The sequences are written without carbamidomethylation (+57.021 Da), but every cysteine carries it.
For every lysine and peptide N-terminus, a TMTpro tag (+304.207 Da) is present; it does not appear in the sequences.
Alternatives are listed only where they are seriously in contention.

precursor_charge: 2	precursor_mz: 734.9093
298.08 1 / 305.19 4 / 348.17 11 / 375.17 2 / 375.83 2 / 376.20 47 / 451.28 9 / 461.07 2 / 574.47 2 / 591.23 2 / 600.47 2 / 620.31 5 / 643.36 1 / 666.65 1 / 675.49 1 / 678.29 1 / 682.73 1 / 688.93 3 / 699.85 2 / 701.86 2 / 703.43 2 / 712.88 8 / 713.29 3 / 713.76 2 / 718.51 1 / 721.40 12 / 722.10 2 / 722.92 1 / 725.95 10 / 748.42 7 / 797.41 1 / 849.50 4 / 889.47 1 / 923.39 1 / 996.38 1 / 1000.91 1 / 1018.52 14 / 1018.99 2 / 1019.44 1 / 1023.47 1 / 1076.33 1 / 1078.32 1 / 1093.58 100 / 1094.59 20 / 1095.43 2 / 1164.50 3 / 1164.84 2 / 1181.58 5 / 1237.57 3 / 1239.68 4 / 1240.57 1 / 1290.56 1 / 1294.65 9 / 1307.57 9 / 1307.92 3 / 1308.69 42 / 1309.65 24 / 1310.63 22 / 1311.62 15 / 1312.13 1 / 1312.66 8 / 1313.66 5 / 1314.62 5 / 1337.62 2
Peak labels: y3 (451.28), y6 (748.42), y6++ (375.17), y7 (849.50), y9 (1093.58), b1 (376.20), b3 (620.31), b4 (721.40), b6 (889.47), b7 (1018.52), b8 (1181.58), b9 (1294.65), a1 (348.17), prec-H2O++ (725.95), y9 M+1 (1094.59)
Sequence: APFTPAEYIR (99%)
Calculated mass: 1467.8047 Da; Precursor error: -0.4 ppm; Share of listed intensity explained: 55%; Bond coverage: 7 of 9; Protein: Uncharacterized protein (KY5_2769c, A0A291Q8H1); Location: 369-378; Protein's organism: Streptomyces formicae; Order taken from the database: P2-F3, P5-A6

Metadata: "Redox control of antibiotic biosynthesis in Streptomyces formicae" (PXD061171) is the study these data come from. This one is from Streptomyces formicae. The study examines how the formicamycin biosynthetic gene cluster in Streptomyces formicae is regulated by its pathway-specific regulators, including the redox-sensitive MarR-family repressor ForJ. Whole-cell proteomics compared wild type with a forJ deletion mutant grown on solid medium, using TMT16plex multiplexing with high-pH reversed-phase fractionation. Sample details: material: whole-cell biomass; medium: SFM agar; time: 5 days growth. Digestion protease: trypsin. MS2 spectra: CID, acquired on Orbitrap Eclipse. Fragment tolerance: 0.5 m/z.